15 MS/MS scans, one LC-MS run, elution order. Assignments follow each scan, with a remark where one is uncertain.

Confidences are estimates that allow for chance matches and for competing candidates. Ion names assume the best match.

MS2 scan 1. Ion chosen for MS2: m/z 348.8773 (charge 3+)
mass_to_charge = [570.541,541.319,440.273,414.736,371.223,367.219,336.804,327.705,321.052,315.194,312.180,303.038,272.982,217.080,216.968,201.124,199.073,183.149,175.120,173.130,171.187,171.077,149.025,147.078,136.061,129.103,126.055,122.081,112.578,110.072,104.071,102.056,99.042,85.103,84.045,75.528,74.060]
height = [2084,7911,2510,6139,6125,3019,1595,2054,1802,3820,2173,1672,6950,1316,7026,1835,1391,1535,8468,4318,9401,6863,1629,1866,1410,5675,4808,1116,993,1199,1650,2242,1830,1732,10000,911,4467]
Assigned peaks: none
Potential peptides: no reliable match

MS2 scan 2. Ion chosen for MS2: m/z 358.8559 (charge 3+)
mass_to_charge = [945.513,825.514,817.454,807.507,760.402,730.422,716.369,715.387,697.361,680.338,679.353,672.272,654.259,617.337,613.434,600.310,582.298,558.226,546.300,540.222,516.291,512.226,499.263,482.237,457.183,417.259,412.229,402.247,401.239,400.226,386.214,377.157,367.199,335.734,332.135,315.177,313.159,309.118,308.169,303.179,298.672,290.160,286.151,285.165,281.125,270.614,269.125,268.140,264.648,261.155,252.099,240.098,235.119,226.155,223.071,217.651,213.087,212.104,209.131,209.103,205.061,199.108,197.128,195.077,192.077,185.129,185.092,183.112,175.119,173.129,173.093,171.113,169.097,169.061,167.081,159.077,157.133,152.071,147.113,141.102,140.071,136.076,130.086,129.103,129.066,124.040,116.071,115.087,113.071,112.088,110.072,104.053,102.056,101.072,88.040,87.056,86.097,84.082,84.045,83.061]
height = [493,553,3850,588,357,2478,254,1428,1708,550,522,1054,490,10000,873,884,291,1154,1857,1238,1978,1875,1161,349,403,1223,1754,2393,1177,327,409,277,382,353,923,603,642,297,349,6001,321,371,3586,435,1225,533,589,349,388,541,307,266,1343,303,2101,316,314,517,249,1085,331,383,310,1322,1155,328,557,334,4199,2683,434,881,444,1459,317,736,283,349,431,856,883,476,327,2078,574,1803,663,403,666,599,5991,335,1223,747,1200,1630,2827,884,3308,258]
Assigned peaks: y1 (175.119), y3 (417.259), y3^2 (209.131), y4 (546.300), y5 (617.337), y6 (730.422), y7 (817.454), y9 (945.513), y3-NH3 (400.226), y4-H2O^2 (264.648), y5-NH3 (600.310), b2-H2O (169.061), b3-H2O (240.098), a1 (102.056), a2 (159.077), immonium E-H2O (84.045), immonium K-NH3 (84.082), immonium L/I (86.097), immonium N (87.056), immonium R-NH3 (112.088)
Potential peptides: {"EGASLAENKR": "good"}

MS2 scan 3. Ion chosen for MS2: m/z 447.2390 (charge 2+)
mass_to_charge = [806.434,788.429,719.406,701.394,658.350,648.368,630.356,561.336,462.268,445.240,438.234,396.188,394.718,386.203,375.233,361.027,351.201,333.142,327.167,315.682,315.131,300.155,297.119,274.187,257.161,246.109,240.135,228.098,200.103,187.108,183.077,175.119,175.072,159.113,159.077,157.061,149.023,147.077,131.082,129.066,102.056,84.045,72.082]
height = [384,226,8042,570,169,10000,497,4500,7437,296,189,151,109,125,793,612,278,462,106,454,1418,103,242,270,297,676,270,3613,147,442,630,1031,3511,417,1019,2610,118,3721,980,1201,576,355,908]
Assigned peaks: y1 (175.119), y2 (274.187), y3 (375.233), y4 (462.268), y5 (561.336), y6 (648.368), y7 (719.406), y8 (806.434), b2 (175.072), b3 (246.109), b4 (333.142), y2-NH3 (257.161), y4-NH3 (445.240), y6-H2O (630.356), y6-H2O^2 (315.682), y7-H2O (701.394), y7-H2O^2 (351.201), y8-H2O (788.429), y8-H2O^2 (394.718), b2-H2O (157.061), b3-H2O (228.098), b4-H2O (315.131), a2 (147.077), parent-H2O^2 (438.234), internal SA-CO (131.082), internal SA (159.077), internal SV-CO (159.113), internal SV (187.108), immonium V (72.082)
Potential peptides: {"SSASVSTVR": "firm"}

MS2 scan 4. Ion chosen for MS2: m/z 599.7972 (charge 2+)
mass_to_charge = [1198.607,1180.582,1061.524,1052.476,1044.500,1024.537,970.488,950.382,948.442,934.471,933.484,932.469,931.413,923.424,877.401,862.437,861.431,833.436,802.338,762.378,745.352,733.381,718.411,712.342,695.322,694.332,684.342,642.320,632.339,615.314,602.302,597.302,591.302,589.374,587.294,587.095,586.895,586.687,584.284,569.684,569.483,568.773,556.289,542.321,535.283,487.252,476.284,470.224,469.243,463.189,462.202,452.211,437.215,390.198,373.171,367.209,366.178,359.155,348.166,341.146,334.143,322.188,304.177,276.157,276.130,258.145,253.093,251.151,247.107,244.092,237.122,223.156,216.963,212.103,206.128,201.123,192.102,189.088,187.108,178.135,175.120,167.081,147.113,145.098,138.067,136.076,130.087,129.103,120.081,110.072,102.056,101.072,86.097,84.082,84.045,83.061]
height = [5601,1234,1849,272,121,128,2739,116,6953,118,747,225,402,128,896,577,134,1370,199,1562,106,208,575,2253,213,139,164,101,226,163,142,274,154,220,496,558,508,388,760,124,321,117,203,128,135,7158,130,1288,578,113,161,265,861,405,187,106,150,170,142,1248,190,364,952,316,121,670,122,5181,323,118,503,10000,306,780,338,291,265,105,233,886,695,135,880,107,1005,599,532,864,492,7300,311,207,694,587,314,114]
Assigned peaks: y1 (147.113), y2 (276.157), y7 (877.401), y8 (948.442), y9 (1061.524), b2 (251.151), b3 (322.188), b8 (923.424), b9 (1052.476), y1-H2O (129.103), y1-NH3 (130.087), y2-H2O (258.145), y8-NH3 (931.413), y9-NH3 (1044.500), b3-H2O (304.177), a2 (223.156), internal EN (244.092), immonium E-H2O (84.045), immonium K-NH3 (84.082), immonium L/I (86.097), immonium E (102.056), immonium H (110.072)
Potential peptides: {"HIAMENNLEK": "tentative"}

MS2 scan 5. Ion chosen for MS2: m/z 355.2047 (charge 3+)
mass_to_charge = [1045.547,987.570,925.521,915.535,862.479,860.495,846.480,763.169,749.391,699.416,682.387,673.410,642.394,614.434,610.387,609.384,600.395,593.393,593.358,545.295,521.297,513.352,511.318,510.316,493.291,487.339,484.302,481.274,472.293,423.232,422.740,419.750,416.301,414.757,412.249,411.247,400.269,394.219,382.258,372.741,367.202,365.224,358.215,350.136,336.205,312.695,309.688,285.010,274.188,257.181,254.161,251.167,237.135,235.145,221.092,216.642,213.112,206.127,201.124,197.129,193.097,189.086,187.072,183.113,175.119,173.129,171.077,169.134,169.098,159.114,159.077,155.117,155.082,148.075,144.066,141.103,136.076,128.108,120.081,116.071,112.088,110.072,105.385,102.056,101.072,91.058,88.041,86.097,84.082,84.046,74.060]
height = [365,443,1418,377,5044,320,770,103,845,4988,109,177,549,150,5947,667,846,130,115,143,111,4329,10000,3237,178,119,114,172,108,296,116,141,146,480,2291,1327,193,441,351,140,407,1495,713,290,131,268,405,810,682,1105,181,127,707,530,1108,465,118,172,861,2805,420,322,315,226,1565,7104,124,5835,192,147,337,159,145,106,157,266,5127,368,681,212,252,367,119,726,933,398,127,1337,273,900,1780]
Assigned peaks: none
Potential peptides: no peptide assigned

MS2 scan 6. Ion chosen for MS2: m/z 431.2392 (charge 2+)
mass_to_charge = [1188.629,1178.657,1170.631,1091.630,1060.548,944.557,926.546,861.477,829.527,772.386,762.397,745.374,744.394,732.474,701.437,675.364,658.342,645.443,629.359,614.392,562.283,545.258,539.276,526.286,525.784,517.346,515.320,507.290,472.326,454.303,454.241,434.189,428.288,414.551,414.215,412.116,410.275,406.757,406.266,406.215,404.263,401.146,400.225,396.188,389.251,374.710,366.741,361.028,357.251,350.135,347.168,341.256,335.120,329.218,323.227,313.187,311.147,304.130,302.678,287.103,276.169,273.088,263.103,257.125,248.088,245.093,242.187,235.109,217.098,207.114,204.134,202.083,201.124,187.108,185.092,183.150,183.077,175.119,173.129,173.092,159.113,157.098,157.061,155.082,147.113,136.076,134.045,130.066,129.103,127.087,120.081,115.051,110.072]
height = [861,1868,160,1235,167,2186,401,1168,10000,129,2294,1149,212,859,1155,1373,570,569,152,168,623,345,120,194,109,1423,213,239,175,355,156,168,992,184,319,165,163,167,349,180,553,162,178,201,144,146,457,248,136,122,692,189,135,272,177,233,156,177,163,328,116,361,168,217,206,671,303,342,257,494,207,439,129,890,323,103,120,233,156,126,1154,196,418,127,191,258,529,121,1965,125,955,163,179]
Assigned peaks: y1 (134.045), y2 (248.088), y3 (335.120), y4 (434.189), y5 (562.283), y6 (675.364), y7 (762.397), b2 (187.108), b4 (428.288), b6 (614.392), y5-NH3 (545.258), y6-NH3 (658.342), y7-H2O (744.394), y7-NH3 (745.374), b4-H2O (410.275), a2 (159.113), internal SLK (329.218), internal LKV (341.256)
Potential peptides: {"VSLKVSND": "firm"}
Likely co-fragmented peptide: NSFDPSKITRK/3 at m/z 431.57, with y1 (147.113), b2 (202.083), y3 (404.263), y4 (517.346), y5 (645.443), y6 (732.474), y7 (829.527), y8 (944.557), y9 (1091.630), y10 (1178.657)

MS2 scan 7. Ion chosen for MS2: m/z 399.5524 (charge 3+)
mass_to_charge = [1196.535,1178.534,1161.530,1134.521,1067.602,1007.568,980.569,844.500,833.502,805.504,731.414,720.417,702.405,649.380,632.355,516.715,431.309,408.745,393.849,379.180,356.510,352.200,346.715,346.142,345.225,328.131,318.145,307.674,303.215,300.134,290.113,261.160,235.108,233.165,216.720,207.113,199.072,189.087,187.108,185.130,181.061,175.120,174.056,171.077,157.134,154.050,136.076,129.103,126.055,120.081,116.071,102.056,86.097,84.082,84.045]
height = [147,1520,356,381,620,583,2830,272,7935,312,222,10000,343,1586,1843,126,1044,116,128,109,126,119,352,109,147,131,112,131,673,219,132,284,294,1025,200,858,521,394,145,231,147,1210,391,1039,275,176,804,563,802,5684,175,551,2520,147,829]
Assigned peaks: none
Potential peptides: no peptide assigned

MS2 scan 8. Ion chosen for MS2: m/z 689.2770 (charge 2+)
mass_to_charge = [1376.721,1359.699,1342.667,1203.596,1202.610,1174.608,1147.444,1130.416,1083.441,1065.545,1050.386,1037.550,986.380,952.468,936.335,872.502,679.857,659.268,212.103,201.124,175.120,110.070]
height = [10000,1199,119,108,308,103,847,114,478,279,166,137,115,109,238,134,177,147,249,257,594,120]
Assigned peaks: none
Potential peptides: no peptide assigned

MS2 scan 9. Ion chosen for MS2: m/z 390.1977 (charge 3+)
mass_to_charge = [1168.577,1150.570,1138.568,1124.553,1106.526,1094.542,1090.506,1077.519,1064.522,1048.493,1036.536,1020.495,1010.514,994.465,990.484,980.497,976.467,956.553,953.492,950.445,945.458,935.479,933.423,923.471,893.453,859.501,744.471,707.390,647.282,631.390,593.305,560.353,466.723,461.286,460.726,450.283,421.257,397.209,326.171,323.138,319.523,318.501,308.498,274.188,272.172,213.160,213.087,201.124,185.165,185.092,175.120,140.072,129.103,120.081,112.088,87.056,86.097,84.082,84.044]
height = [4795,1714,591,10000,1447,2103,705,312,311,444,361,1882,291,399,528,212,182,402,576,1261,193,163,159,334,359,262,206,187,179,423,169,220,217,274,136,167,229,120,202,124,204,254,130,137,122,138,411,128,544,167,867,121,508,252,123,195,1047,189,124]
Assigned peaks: none
Potential peptides: no reliable match

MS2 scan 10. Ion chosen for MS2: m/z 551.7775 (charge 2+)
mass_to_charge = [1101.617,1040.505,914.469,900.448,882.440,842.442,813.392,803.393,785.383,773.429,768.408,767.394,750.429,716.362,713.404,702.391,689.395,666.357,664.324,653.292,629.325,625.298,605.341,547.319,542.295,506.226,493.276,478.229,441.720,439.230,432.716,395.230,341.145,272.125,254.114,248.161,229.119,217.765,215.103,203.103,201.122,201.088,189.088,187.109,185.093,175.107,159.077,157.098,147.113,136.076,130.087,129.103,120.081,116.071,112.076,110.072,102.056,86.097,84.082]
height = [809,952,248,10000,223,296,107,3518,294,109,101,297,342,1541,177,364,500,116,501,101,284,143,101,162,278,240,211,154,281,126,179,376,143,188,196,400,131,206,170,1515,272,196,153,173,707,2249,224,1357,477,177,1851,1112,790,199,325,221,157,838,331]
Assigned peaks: y1 (147.113), y2 (248.161), y3 (395.230), y4 (542.295), y5 (629.325), y6 (716.362), y7 (803.393), y8 (900.448), b2 (203.103), y1-H2O (129.103), y1-NH3 (130.087), y7-H2O (785.383), y8-H2O (882.440), y8-H2O^2 (441.720), b2-H2O (185.093), a2 (175.107), internal PSS-H2O (254.114), internal PSS (272.125), internal PSSSF (506.226), internal PSSSFF (653.292), immonium K-NH3 (84.082), immonium F (120.081)
Potential peptides: {"TTPSSSFFTK": "firm"}

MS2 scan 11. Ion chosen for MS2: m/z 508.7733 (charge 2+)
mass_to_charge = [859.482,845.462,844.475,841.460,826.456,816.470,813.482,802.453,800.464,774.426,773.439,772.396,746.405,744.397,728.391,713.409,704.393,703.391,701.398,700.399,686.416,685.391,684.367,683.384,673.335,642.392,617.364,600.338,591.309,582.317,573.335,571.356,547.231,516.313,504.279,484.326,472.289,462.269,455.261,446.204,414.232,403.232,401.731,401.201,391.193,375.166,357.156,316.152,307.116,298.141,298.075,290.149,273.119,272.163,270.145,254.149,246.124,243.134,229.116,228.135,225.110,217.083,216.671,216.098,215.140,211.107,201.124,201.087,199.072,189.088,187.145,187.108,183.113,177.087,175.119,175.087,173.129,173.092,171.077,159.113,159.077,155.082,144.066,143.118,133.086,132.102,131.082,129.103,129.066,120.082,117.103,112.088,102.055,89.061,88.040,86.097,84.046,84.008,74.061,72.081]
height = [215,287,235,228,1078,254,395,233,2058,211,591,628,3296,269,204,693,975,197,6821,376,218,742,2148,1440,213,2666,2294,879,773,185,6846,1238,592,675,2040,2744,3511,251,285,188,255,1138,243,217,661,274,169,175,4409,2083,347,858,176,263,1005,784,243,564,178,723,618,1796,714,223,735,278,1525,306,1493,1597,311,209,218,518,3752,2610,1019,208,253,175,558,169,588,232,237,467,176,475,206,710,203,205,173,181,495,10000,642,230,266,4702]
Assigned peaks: y1 (175.119), y2 (290.149), y3 (403.232), y4 (516.313), y5 (573.335), y6 (701.398), y7 (800.464), b2 (217.083), b3 (316.152), y2-NH3 (273.119), y6-H2O (683.384), y6-NH3 (684.367), b2-H2O (199.072), b3-H2O (298.141), a1 (88.040), a2 (189.088), internal TV-CO (173.129), internal TV-H2O (183.113), internal TV (201.124), internal VQ (228.135), immonium V (72.081), immonium T (74.061), immonium Q-NH3 (84.046), immonium L/I (86.097), immonium R-NH3 (112.088)
Potential peptides: {"DTVQGILDR": "firm"}

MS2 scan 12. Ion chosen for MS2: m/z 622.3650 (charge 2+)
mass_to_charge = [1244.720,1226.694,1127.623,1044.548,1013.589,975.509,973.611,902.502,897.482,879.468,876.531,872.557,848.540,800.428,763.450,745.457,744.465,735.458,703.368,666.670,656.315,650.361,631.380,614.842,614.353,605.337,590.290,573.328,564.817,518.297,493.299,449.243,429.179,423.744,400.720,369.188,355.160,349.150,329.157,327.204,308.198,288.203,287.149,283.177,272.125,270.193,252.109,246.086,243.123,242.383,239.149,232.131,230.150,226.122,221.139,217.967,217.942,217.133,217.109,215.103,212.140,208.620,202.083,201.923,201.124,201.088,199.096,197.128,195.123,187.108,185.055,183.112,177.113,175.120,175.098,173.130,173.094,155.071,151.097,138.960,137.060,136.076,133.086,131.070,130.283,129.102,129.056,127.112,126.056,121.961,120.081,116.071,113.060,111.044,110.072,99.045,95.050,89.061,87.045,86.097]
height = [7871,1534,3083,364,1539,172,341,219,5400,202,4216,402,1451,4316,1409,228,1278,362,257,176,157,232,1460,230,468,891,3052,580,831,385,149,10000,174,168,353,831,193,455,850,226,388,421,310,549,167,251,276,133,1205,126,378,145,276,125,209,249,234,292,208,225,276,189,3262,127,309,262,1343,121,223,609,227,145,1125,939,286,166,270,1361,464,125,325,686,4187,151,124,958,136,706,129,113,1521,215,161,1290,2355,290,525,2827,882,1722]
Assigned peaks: none
Potential peptides: no peptide assigned

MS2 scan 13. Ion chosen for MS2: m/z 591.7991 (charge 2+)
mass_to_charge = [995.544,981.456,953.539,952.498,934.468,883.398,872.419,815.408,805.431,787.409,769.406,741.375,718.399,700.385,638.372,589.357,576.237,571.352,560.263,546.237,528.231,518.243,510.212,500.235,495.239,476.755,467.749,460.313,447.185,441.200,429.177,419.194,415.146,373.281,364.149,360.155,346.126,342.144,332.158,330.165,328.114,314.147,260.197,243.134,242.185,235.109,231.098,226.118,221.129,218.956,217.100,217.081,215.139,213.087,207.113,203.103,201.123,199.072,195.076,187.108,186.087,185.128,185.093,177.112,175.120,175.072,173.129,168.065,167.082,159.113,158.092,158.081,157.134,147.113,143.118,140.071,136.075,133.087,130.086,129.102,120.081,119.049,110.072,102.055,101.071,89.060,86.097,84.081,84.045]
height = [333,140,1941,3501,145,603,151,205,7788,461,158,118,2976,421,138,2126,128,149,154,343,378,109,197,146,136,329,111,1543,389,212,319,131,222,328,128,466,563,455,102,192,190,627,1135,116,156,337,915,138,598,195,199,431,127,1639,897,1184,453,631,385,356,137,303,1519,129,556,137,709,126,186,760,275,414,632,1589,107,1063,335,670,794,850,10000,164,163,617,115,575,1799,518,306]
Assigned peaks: none
Potential peptides: no reliable match

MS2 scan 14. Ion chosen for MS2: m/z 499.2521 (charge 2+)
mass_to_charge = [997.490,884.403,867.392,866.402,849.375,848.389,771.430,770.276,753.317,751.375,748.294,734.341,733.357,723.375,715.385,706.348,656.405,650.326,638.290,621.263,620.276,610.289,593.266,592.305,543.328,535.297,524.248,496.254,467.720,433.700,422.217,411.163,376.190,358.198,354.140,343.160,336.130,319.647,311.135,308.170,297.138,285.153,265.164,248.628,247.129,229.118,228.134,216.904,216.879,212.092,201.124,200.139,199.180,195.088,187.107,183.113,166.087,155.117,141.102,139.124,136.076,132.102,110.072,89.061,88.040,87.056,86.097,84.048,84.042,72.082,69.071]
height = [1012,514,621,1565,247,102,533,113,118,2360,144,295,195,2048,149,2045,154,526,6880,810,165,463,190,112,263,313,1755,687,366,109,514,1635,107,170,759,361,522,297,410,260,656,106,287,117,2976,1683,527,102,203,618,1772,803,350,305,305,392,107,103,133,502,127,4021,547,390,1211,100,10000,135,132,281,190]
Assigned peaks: y1 (132.102), y2 (247.129), b3 (354.140), b4 (411.163), b5 (524.248), b6 (638.290), b6^2 (319.647), b7 (751.375), b7^2 (376.190), b8 (866.402), b8^2 (433.700), y2-H2O (229.118), b3-H2O (336.130), b6-H2O (620.276), b6-NH3 (621.263), b6-NH3^2 (311.135), b7-H2O (733.357), b7-NH3 (734.341), b8-H2O (848.389), b8-NH3 (849.375), a5 (496.254), a7 (723.375), parent (997.490), internal HG (195.088), internal IN-CO (200.139), internal IN (228.134), internal HGI (308.170), internal NID (343.160), internal HGIN (422.217), immonium L/I (86.097), immonium N (87.056), immonium D (88.040), immonium H (110.072)
Potential peptides: {"SEHGINIDL": "good"}

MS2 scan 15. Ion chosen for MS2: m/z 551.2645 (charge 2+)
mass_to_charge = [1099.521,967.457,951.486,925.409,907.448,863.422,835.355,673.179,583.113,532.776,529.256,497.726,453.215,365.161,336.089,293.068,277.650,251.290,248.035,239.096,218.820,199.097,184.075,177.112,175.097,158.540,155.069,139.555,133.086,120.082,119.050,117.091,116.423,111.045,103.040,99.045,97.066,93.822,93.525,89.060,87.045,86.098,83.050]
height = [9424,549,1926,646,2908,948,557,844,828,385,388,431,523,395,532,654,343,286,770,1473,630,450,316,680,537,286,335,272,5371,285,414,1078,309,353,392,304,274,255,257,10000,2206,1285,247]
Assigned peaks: none
Potential peptides: no confident match

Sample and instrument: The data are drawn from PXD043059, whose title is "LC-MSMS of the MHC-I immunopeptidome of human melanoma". The sample material stems from Homo sapiens. Recorded for this sample: extract: MHC class I immunoprecipitated peptides. The peptides were analyzed without enzymatic digestion. Mass spectrometer used: orbitrap.